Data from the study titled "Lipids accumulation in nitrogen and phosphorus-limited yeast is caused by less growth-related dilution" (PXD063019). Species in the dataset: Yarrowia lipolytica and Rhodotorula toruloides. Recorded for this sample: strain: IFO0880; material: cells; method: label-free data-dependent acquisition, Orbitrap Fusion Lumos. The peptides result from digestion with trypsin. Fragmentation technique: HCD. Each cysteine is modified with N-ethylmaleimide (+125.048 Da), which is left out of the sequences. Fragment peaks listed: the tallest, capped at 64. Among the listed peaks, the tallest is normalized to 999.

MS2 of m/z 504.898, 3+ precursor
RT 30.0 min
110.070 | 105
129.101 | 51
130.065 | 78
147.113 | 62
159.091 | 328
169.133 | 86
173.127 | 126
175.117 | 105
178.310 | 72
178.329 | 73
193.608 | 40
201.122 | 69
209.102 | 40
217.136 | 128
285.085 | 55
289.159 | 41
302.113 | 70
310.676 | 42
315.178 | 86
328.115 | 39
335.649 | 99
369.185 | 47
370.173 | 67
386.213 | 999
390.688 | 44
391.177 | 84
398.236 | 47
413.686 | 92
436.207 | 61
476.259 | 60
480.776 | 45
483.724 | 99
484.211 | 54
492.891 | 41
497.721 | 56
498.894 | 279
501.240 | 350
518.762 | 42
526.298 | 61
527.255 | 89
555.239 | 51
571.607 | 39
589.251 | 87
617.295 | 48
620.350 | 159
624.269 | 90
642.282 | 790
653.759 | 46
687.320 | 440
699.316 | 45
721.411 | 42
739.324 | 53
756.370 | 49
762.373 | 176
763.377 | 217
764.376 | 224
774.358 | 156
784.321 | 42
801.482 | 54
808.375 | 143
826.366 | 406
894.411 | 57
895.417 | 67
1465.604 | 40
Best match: SARPDDPSWDPNR
Conf.: 99%
PTMs: none
Formula: C63H93N21O23
Calculated monoisotopic mass: 1511.6753 Da
Matched intensity: 62%
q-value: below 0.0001
Neutral mass: 1511.672 Da
Specificity: one end was not made by the enzyme
Order not shown by the fragments: S1-R3, P4-D5
Explained peaks:
175.117	y1 +R
289.159	y2 +N
386.213	y3 +P
193.608	y3(2+)
501.240	y4 +D
687.320	y5 +W
774.358	y6 +S
436.207	y7(2+) +P
315.178	b3 +SAR
527.255	b5 +PD
642.282	b6 +D
739.324	b7 +P
370.173	b7(2+)
826.366	b8 +S
413.686	b8(2+)
369.185	y3-NH3
484.211	y4-NH3
335.649	y5-NH3(2+)
624.269	b6-H2O
497.721	b9-H2O(2+)
555.239	b10-H2O(2+)
498.894	p-H2O(3+)
302.113	int WD
328.115	int PDD
159.091	immonium W